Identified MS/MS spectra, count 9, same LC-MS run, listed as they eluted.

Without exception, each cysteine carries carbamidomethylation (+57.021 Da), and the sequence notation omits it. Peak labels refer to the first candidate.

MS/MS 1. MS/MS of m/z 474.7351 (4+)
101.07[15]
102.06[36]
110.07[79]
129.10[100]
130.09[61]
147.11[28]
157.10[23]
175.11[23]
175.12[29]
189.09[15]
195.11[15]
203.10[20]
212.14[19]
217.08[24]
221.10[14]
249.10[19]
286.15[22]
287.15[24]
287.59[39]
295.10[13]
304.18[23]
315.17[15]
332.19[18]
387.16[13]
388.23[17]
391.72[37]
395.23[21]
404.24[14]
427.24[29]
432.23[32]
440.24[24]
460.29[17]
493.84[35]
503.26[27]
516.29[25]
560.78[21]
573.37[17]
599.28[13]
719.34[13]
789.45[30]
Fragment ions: imm Q (101.07) | imm E (102.06) | y1-H2O+ (129.10) | y1-NH3+ (130.09) | y1+ (147.11) | a2+ (175.11) | b2+ (203.10) | y3-NH3+ (315.17) | y3+ (332.19) | y7++ (395.23) | y4+ (460.29) | y9++ (503.26) | y10++ (560.78) | y5+ (573.37) | y13++ (719.34) | y7+ (789.45)
Interpretation: TTQKDTTDSESELKQGK, 99%
Backbone bonds with an ion: 9 of 16 | Protein match: Cylicin-2 (CYLC2, Q14093) | Organism: Homo sapiens

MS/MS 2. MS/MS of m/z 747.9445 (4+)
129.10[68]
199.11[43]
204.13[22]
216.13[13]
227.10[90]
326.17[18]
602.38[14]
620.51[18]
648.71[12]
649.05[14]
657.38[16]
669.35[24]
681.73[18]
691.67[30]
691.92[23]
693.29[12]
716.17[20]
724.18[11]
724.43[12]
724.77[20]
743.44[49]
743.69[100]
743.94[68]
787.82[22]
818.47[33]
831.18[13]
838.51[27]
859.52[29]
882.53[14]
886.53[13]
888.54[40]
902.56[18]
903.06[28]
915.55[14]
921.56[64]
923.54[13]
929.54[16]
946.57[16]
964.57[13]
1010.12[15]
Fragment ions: y1-H2O+ (129.10) | a2+ (199.11) | y2+ (204.13) | internal SK (216.13) | b2+ (227.10) | b3+ (326.17) | b19+++ (648.71) | b13++ (657.38) | b20+++ (681.73) | b21+++ (724.43) | precursor-H2O++++ (743.44) | precursor-NH3++++ (743.69) | precursor-NH3++++ iso1 (743.94) | y22+++ (787.82) | y7+ (818.47) | y15++ (838.51) | y24+++ (859.52) | y25+++ (888.54) | y16++ (902.56) | y16++ iso1 (903.06) | y26+++ (921.56) | y8-NH3+ (929.54) | y8+ (946.57) | y27+++ (964.57) | y18++ (1010.12)
Interpretation: PEVSSKGATISKKGFKKAVVKTQKKEGK, 90%
Backbone bonds with an ion: 12 of 27 | Protein match: Histone H2B type 1-A (H2BC1, Q96A08) | Organism: Homo sapiens

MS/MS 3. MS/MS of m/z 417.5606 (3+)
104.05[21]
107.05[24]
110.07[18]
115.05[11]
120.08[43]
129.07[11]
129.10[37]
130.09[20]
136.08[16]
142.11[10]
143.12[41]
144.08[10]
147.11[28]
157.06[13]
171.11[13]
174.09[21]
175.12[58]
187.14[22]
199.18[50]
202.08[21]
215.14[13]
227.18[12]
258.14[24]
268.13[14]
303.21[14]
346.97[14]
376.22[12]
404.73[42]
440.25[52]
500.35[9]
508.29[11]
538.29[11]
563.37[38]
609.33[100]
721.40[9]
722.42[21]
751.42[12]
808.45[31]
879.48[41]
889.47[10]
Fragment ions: imm M (104.05) | internal GG (115.05) | imm F (120.08) | internal AG (129.07) | internal GI-CO (143.12) | internal GI (171.11) | a2+ (174.09) | y1+ (175.12) | b2+ (202.08) | internal SGI (258.14) | y2+ (303.21) | y6++ (376.22) | y7++ (404.73) | y8++ (440.25) | y4+ (563.37) | y6+ (751.42) | y7+ (808.45) | y8+ (879.48)
Interpretation: NSGIAGGMFLKR, 99%
Backbone bonds with an ion: 7 of 11 | Protein match: EF-hand domain-containing family member C2 (EFHC2, Q5JST6) | Organism: Homo sapiens

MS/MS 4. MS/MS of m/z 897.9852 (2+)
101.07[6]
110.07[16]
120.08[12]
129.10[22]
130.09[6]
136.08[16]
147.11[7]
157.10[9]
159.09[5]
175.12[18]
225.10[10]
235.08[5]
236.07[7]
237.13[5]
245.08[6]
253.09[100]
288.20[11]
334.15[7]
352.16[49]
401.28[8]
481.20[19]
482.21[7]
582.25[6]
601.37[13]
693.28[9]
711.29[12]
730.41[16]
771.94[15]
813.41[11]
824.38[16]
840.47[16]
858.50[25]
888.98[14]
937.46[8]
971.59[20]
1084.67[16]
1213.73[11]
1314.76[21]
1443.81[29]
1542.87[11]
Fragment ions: imm H (110.07) | y1+ (175.12) | a2+ (225.10) | b2-H2O+ (235.08) | internal HV (237.13) | b2+ (253.09) | y2+ (288.20) | b3-H2O+ (334.15) | b3+ (352.16) | y3+ (401.28) | b4+ (481.20) | b5+ (582.25) | y5+ (601.37) | b6-H2O+ (693.28) | b6+ (711.29) | y6+ (730.41) | y13++ (771.94) | b7+ (824.38) | y14++ (840.47) | y7+ (858.50) | precursor-H2O++ (888.98) | b8+ (937.46) | y8+ (971.59) | y9+ (1084.67) | y11+ (1314.76) | y12+ (1443.81) | y13+ (1542.87)
Interpretation: DHVETELLKEAELIR, 99%
Backbone bonds with an ion: 13 of 14 | Protein match: Tektin-4 (TEKT4, Q8WW24) | Organism: Homo sapiens

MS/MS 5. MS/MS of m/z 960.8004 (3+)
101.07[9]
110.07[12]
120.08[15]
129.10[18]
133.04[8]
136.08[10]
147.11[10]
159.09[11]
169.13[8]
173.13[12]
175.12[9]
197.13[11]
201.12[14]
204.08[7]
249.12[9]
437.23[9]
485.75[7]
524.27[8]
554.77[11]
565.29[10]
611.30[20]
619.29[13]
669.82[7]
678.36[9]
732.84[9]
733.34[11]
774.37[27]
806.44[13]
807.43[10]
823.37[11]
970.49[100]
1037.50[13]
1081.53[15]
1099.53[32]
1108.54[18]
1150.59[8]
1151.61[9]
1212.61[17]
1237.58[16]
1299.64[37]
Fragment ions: imm Q (101.07) | imm H (110.07) | imm F (120.08) | y1-H2O+ (129.10) | imm C(cam) (133.04) | imm Y (136.08) | y1+ (147.11) | imm W (159.09) | internal PV-CO (169.13) | internal SL-CO (173.13) | internal PV (197.13) | internal SL (201.12) | internal TF (249.12) | b3+ (437.23) | y8++ (485.75) | y4+ (524.27) | b9++ (554.77) | b4+ (565.29) | y5+ (611.30) | b10++ (619.29) | b11++ (669.82) | b5+ (678.36) | b13-H2O++ (732.84) | b13-NH3++ (733.34) | y6+ (774.37) | y8+ (970.49) | b8+ (1037.50) | y9+ (1099.53) | b9+ (1108.54) | y10+ (1212.61) | b10+ (1237.58) | y11+ (1299.64)
Interpretation: WLHQIQCAAETSGVSLEPVYSETFK, 99%
Backbone bonds with an ion: 15 of 24 | Protein match: EF-hand calcium-binding domain-containing protein 5 (EFCAB5, A4FU69) | Organism: Homo sapiens

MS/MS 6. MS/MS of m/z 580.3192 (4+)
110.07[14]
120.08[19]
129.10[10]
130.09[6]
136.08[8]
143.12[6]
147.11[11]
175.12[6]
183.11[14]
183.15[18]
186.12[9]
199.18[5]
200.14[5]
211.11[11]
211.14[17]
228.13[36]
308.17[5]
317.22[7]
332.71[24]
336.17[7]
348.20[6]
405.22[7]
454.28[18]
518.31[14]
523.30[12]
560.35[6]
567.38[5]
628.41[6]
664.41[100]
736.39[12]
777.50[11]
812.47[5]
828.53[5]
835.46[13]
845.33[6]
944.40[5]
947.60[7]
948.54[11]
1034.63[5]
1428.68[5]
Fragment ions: imm H (110.07) | y1-H2O+ (129.10) | y1-NH3+ (130.09) | imm Y (136.08) | y1+ (147.11) | internal IP-CO (183.15) | a2+ (200.14) | b2-NH3+ (211.11) | internal IP (211.14) | b2+ (228.13) | internal LHG (308.17) | y3+ (317.22) | y6++ (332.71) | internal PLH (348.20) | internal PLHG (405.22) | y4+ (454.28) | internal PLHGI (518.31) | y6+ (664.41) | y7+ (777.50) | y9+ (947.60) | y10+ (1034.63) | b13+ (1428.68)
Interpretation: LNVSYNHIDDLSGLIPLHGIK, 90%
Backbone bonds with an ion: 9 of 20 | Protein match: Leucine-rich repeat and coiled-coil domain-containing protein 1 (LRRCC1, Q9C099) | Organism: Homo sapiens

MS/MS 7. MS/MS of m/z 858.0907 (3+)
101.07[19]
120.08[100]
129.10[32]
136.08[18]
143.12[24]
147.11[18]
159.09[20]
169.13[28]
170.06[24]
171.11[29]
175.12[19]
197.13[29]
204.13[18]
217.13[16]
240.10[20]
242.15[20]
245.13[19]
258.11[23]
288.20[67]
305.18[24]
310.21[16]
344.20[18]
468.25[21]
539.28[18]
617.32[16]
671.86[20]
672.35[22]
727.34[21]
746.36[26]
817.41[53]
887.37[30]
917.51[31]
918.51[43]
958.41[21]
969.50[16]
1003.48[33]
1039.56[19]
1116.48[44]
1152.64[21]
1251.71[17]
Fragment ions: imm Q (101.07) | imm F (120.08) | y1-H2O+ (129.10) | imm Y (136.08) | y1+ (147.11) | y2+ (204.13) | y3+ (305.18) | internal PFV (344.20) | y4+ (468.25) | y5+ (539.28) | y7+ (727.34) | y8+ (887.37) | y9+ (958.41) | b10-H2O+ (969.50) | y11+ (1116.48)
Interpretation: LPFVDVATGSLGQGLGTACGMAYTGK at M+1, 90%
Backbone bonds with an ion: 9 of 25 | Protein match: Transketolase-like protein 2 (TKTL2, Q9H0I9) | Organism: Homo sapiens

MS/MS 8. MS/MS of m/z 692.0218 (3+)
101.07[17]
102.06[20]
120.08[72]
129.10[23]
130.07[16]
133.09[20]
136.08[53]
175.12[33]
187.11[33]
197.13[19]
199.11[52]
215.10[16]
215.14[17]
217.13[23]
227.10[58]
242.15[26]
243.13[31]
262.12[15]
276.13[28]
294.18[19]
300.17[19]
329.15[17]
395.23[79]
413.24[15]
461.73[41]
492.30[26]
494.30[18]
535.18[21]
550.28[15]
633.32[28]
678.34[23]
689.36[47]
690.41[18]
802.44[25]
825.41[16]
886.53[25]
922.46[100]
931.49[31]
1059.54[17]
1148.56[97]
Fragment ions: imm Q (101.07) | a1+ (102.06) | imm F (120.08) | y1+ (175.12) | internal PTIT (413.24) | y7++ (461.73) | y4+ (550.28) | y5+ (678.34) | y6+ (825.41) | y7+ (922.46) | y9+ (1148.56)
Interpretation: EWVPTITVPEPFQMMIR, 90%
Backbone bonds with an ion: 6 of 16 | Protein match: Protein FAM161A (FAM161A, Q3B820) | Organism: Homo sapiens

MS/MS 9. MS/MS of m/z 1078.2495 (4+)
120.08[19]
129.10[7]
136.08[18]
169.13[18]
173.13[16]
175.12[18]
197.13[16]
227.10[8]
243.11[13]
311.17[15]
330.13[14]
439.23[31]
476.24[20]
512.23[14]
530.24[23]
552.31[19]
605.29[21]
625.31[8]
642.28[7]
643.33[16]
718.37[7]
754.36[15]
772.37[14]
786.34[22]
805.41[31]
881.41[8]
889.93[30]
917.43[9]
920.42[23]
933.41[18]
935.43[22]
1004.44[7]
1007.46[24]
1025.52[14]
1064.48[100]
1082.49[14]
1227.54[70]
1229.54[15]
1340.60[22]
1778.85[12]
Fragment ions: imm F (120.08) | imm Y (136.08) | internal PV-CO (169.13) | a2+ (173.13) | y1+ (175.12) | internal PV (197.13) | internal PE (227.10) | internal NQ (243.11) | internal PVN (311.17) | internal EEA (330.13) | internal PVNQ (439.23) | y4+ (476.24) | b5-H2O+ (512.23) | b5+ (530.24) | internal PVNQL (552.31) | y5+ (605.29) | b6-H2O+ (625.31) | b6+ (643.33) | y6+ (718.37) | b7-H2O+ (754.36) | b7+ (772.37) | y7+ (805.41) | y16-NH3++ (881.41) | y16++ (889.93) | y8+ (920.42) | b8+ (935.43) | y9+ (1007.46) | y10+ (1064.48) | b9+ (1082.49) | y11+ (1227.54) | y16+ (1778.85)
Interpretation: TVEEAIEYFPESLCAQFAMDSLPVNQLYGSDSLETAER, 90%
Backbone bonds with an ion: 15 of 37 | Protein match: Thioredoxin domain-containing protein 3 (NME8, Q8N427) | Organism: Homo sapiens

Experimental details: Sample organism: Homo sapiens. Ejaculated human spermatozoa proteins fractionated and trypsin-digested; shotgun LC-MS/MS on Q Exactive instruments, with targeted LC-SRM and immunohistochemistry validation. Sample conditions: material: ejaculated spermatozoa. Digestion was done with trypsin. Peptides were fragmented with HCD.